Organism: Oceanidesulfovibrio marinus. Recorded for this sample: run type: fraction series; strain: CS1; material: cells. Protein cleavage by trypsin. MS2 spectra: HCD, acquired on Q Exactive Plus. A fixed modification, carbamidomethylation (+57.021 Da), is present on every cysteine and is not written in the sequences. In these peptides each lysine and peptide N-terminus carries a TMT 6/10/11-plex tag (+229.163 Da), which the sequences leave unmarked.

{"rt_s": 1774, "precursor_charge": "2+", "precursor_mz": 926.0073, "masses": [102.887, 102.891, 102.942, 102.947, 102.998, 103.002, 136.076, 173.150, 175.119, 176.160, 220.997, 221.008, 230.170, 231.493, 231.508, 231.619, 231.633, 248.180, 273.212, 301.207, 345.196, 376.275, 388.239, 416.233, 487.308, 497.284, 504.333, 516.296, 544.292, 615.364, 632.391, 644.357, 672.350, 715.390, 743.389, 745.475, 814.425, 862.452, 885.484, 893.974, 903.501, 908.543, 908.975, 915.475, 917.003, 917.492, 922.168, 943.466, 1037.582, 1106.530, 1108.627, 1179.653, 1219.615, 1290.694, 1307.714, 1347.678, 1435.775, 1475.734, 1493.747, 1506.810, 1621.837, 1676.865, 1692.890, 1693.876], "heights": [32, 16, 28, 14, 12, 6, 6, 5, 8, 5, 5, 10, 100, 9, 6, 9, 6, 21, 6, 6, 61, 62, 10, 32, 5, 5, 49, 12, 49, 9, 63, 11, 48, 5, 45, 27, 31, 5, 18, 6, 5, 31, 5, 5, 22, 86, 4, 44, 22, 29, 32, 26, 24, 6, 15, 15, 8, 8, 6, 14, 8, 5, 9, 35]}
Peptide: DAQQAAEYIQQK (very high)
Modified residues: only the fixed ones
Chemical formula: C75[13C]8H133N19[15N]2O26
Monoisotopic mass: 1849.9940 Da
Precursor error: +3.3 ppm
Explained intensity: 76%
Bonds covered: 11 of 11
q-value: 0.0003
Stretches of unproven order: none
Marked peaks:
Y immonium 136.08
intact tag 230.17
b1 345.20
y1 376.28
a2 388.24
b2 416.23
y2-NH3 487.31
y2 504.33
a3 516.30
b3 544.29
y3-NH3 615.36
y3 632.39
a4 644.36
b4 672.35
a5 715.39
b5 743.39
y4 745.48
b6 814.43
y5 908.54
a7 915.48
p-H2O++ 917.00
p-NH3++ 917.49
b7 943.47
y6 1037.58
b8 1106.53
y7 1108.63
y8 1179.65
b9 1219.62
y9-NH3 1290.69
y9 1307.71
b10 1347.68
y10 1435.78
b11 1475.73
y11 1506.81